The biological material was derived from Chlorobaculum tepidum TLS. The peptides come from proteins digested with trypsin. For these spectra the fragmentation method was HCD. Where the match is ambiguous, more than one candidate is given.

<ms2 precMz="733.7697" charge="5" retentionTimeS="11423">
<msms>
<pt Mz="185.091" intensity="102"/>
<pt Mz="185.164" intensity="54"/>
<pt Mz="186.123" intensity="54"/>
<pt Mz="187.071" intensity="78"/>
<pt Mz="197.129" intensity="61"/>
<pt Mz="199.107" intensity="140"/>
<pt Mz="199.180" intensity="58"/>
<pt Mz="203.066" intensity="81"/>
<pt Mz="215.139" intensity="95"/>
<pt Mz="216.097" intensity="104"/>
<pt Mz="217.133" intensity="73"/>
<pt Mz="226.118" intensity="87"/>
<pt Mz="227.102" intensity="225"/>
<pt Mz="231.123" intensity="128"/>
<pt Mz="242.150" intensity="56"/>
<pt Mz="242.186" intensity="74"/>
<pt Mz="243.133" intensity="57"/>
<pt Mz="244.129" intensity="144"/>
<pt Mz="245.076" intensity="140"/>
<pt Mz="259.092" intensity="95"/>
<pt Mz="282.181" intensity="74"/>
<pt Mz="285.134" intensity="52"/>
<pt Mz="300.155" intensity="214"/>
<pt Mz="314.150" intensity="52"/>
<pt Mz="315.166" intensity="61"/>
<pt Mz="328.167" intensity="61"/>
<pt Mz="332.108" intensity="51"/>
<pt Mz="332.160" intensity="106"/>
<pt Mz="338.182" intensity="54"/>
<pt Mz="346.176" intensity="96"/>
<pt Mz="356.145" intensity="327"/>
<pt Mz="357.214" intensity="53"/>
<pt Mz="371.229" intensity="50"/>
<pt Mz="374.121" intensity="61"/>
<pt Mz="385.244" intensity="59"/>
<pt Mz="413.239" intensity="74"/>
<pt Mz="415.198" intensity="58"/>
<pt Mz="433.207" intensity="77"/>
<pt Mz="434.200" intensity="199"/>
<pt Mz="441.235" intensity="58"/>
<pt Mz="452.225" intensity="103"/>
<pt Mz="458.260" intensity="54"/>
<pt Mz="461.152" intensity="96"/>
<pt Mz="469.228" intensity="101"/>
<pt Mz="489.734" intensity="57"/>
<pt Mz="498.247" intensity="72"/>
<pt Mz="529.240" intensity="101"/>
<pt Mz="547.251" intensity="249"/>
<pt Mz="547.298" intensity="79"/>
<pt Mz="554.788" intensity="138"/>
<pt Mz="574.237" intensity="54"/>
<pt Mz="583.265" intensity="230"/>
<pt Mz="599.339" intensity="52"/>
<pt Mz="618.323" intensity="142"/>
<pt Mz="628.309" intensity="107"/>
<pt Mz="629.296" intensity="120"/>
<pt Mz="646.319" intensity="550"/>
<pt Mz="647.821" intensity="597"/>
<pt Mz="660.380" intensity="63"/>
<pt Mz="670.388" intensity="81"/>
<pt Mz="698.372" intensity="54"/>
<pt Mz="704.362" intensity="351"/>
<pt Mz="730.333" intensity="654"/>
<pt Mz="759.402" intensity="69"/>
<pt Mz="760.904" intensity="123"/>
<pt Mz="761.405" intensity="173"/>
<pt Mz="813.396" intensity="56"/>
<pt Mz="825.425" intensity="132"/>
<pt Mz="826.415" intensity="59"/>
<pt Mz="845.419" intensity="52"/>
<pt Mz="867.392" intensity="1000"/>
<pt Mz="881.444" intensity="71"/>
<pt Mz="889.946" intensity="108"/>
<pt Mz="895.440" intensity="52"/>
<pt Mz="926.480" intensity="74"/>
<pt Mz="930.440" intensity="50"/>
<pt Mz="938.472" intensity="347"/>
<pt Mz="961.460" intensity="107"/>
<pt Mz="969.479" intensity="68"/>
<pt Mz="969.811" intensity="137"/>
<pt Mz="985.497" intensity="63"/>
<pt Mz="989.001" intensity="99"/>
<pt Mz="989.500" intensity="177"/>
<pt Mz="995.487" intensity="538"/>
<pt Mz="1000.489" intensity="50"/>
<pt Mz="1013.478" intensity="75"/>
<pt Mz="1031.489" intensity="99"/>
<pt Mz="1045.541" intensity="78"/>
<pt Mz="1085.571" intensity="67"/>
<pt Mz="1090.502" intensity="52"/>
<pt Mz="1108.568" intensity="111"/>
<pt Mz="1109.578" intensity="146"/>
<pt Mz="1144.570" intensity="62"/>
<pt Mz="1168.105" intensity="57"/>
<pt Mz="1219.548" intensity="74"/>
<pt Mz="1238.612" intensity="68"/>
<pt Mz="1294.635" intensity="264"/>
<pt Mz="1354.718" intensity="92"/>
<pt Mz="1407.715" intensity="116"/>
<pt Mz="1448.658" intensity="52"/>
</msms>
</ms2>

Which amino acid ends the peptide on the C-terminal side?
It is arginine (R).

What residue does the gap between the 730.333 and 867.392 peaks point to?
A difference of 137.059 is observed; it matches histidine (H), residue mass 137.059.

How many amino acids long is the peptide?
The peptide is 31 residues long.

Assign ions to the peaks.
338.182 -> y2 +YR, 452.225 -> y3 +N, 583.265 -> y4 +M, 730.333 -> y5 +F, 867.392 -> y6 +H, 434.200 -> y6++, 995.487 -> y7 +K, 498.247 -> y7++, 1108.568 -> y8 +I, 554.788 -> y8++, 1294.635 -> y10 +GE, 647.821 -> y10++, 1407.715 -> y11 +L, 704.362 -> y11++, 760.904 -> y12++ +L, 825.425 -> y13++ +E, 889.946 -> y14++ +E, 938.472 -> y15++ +P, 989.001 -> y16++ +T, 1045.541 -> y17++ +L, 1109.578 -> y18++ +K, 969.479 -> y24+++, 185.091 -> b2 +SP, 332.160 -> b3 +F, 433.207 -> b4 +T, 547.251 -> b5 +N, 646.319 -> b6 +V, 759.402 -> b7 +L, 961.460 -> b9 +SD, 1090.502 -> b10 +E, 1219.548 -> b11 +E, 895.440 -> b16++, 489.734 -> y7-NH3++, 314.150 -> b3-H2O, 415.198 -> b4-H2O, 529.240 -> b5-H2O, 628.309 -> b6-H2O, 629.296 -> b6-NH3, 618.323 -> a6, 187.071 -> int. GE, 197.129 -> int. LT-H2O, 199.107 -> int. TP, 203.066 -> int. SD, 215.139 -> int. LT, 216.097 -> int. TN, 227.102 -> int. PE, 242.186 -> int. KL, 243.133 -> int. EI, 244.129 -> int. DK, 245.076 -> int. DE, 259.092 -> int. EE, 285.134 -> int. HF, 300.155 -> int. LGE, 315.166 -> int. TNV, 328.167 -> int. PFT-H2O, 332.108 -> int. SDE, 346.176 -> int. PFT, 356.145 -> int. PEE, 357.214 -> int. IDK, 371.229 -> int. EIK, 374.121 -> int. DEE, 413.239 -> int. ELLG, 441.235 -> int. LTPE, 458.260 -> int. DKLT, 461.152 -> int. SDEE, 469.228 -> int. PEEL, 761.405 -> y12++ 13C, 969.811 -> y24+++ 13C, 989.500 -> y16++ 13C

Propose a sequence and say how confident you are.
SPFTNVLSDEEIDKLTPEELLGEIKHFMNYR 99%

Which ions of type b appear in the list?
b2, b3, b4, b5, b6, b7, b9, b10, b11 and b16.

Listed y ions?
y2, y3, y4, y5, y6, y7, y8, y10, y11, y12, y13, y14, y15, y16, y17, y18 and y24.